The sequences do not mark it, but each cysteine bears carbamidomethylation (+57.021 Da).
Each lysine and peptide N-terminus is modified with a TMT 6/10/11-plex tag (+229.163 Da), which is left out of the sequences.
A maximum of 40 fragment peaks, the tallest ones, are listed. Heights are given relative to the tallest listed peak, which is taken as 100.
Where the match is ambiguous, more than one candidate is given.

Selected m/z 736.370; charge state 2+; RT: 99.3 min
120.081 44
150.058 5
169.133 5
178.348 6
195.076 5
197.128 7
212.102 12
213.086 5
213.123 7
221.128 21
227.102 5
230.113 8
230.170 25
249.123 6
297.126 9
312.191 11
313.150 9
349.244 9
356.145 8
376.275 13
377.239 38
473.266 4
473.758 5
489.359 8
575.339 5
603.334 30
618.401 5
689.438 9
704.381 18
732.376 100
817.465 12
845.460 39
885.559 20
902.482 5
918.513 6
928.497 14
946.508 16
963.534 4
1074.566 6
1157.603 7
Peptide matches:
* FPEELTQTFM	99%
PTMs: only the fixed ones | Chemical formula: C65[13C]4H103N12[15N]O20S | Calculated mass: 1470.7268 Da | Backbone bonds with an ion: 8 of 9 | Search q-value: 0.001 | Peptide ends: one end was not made by the enzyme
Ion assignments:
120.081 44 imm F
150.058 5 y1+
169.133 5 n/a
178.348 6 n/a
195.076 5 n/a
197.128 7 n/a
212.102 12 internal TQ-H2O
213.086 5 n/a
213.123 7 n/a
221.128 21 internal TF-CO
227.102 5 internal PE
230.113 8 internal TQ
230.170 25 intact tag
249.123 6 internal TF
297.126 9 y2+
312.191 11 n/a
313.150 9 n/a
349.244 9 a1+
356.145 8 internal PEE
376.275 13 n/a
377.239 38 b1+
473.266 4 n/a
473.758 5 n/a
489.359 8 n/a
575.339 5 a3+
603.334 30 b3+
618.401 5 n/a
689.438 9 n/a
704.381 18 a4+
732.376 100 b4+
817.465 12 a5+
845.460 39 b5+
885.559 20 n/a
902.482 5 n/a
918.513 6 a6+
928.497 14 b6-H2O+
946.508 16 b6+
963.534 4 n/a
1074.566 6 b7+
1157.603 7 b8-H2O+

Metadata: The study's record names Homo sapiens and Mus musculus. Sample details: material: patient-derived xenograft tumor; clinical group: ER-positive breast cancer; fraction: 04. The proteins were cleaved with trypsin. Acquisition: HCD on LTQ Orbitrap.